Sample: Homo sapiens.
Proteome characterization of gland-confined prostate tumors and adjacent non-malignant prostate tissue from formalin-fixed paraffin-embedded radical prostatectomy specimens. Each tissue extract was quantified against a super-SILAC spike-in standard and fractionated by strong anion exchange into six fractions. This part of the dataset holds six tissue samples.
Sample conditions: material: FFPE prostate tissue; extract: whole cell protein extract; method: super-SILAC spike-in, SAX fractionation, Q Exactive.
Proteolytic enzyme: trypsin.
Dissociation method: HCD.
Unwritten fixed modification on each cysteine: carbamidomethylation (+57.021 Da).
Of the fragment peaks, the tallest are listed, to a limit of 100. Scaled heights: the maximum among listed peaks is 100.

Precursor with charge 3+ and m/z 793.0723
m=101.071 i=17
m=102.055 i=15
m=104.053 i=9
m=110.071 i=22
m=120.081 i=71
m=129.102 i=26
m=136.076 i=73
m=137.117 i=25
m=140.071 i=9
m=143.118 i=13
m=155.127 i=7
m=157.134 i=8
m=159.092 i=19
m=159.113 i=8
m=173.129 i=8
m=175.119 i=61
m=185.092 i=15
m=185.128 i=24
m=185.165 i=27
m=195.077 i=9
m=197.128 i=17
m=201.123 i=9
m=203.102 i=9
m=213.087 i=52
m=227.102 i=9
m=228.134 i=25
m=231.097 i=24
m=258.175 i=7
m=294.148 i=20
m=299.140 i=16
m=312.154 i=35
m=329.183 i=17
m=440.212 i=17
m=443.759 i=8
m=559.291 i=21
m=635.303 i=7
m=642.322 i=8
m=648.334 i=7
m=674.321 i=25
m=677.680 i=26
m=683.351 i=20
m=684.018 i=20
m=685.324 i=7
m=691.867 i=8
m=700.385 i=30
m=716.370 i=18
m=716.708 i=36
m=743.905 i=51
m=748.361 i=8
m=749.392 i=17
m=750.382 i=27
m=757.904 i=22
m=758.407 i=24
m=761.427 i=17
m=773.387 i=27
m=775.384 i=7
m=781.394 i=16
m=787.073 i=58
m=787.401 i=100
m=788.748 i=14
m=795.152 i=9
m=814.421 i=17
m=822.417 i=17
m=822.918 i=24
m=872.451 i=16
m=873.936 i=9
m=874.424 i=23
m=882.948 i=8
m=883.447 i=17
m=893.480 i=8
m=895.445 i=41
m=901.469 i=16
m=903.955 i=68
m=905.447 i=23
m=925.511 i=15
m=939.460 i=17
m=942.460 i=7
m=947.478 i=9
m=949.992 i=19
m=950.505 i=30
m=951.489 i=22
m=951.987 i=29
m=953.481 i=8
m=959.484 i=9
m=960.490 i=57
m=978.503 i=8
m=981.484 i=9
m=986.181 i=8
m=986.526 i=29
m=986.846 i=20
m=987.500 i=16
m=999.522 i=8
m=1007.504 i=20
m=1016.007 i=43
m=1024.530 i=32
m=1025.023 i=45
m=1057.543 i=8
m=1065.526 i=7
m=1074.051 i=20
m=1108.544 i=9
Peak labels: 175.119: y1 | 258.175: y4++ | 443.759: y7++ | 700.385: y11++ | 757.904: y12++ | 822.417: y13++ | 903.955: y14++ | 960.490: y15++ | 1024.530: y16++ | 683.351: y16+++ | 1074.051: y17++ | 231.097: b2 | 691.867: y11-NH3++ | 749.392: y12-NH3++ | 895.445: y14-NH3++ | 951.489: y15-H2O++ | 951.987: y15-NH3++ | 1016.007: y16-NH3++ | 1065.526: y17-NH3++ | 213.087: b2-H2O | 312.154: b3-H2O | 440.212: b4-H2O | 716.370: b6-H2O | 102.055: a1 | 203.102: a2 | 787.073: p-H2O+++ | 787.401: p-NH3+++ | 157.134: internal AL-CO | 173.129: internal TV-CO | 185.128: internal AL | 201.123: internal TV | 228.134: internal VQ | 329.183: internal TVQ | 101.071: imm(Q) | 136.076: imm(Y) | 758.407: y12++ iso1 | 822.918: y13++ iso1 | 1025.023: y16++ iso1
Plausible peptides: {"ETVQLYEDEVRELEEALRR": "99%"}
Molecular formula: C101H165N29O37 | Monoisotopic mass: 2376.1921 Da | Error: +1.2 ppm | Bond coverage: 10 of 18 | Observed mass: 2376.195 Da | Order taken from the database: E1-T2, E9-E12, L13-E15, A16-R18